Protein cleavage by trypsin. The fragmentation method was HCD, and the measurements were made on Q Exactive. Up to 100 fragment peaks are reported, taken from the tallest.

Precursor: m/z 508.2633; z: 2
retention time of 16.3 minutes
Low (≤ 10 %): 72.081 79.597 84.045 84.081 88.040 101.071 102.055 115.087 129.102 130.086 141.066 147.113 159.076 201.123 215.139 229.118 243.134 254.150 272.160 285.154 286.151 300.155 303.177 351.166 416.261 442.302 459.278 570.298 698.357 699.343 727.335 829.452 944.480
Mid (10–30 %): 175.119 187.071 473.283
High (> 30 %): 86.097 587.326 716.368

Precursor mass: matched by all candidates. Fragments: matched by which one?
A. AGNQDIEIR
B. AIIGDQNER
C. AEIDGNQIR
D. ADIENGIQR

ADIENGIQR, candidate D. How many b and y ions match? 2 for A, 2 for B, 4 for C and 10 for D.

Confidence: 0.99
Ions assigned:
84.05  imm(E-H2O)
86.10  imm(L/I)
88.04  imm(D)
101.07  imm(Q)
102.06  imm(E)
159.08  a2+
175.12  y1+
187.07  b2+
201.12  internal DI-CO
215.14  internal IE-CO
229.12  internal DI
243.13  internal IE
272.16  a3+
285.15  internal NGI
286.15  y2-NH3+
300.16  b3+
303.18  y2+
416.26  y3+
473.28  y4+
570.30  y5-NH3+
587.33  y5+
698.36  y6-H2O+
699.34  y6-NH3+
716.37  y6+
829.45  y7+
944.48  y8+